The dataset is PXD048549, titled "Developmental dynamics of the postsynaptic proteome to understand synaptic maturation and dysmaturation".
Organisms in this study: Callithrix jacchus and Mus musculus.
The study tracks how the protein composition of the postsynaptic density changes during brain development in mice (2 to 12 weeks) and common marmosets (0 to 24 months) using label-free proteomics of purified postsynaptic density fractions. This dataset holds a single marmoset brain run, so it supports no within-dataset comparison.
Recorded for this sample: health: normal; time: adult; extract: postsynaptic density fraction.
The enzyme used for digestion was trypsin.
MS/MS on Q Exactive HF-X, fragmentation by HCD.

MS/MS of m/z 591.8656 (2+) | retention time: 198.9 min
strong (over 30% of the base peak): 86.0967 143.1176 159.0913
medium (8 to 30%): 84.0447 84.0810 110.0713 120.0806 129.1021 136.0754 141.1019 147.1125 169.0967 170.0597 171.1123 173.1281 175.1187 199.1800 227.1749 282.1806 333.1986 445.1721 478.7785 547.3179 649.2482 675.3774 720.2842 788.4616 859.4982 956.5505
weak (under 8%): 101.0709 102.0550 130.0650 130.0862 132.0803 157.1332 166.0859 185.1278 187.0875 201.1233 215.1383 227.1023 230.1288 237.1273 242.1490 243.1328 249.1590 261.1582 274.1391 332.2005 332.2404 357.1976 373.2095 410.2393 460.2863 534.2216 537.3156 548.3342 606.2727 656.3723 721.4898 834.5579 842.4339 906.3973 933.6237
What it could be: {"LLPALQSAITR": "confident, 99%"}
Molecular formula: C53H95N15O15 | Calculated monoisotopic mass: 1181.7132 Da | Precursor error: +2.9 ppm | Intensity explained: 36% | Backbone bonds with an ion: 7 of 10 | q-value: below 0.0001 | Neutral mass: 1181.717 Da | Order taken from the database: A8-T10
Peak labels: {"84.0447": "imm. Q-NH3", "86.0967": "imm. L/I", "101.0709": "imm. Q", "175.1187": "y1", "199.1800": "a2", "227.1749": "b2", "282.1806": "int LPA", "373.2095": "int SAIT", "410.2393": "int PALQ", "460.2863": "y4", "478.7785": "y9++", "547.3179": "y5", "675.3774": "y6", "788.4616": "y7", "859.4982": "y8", "956.5505": "y9"}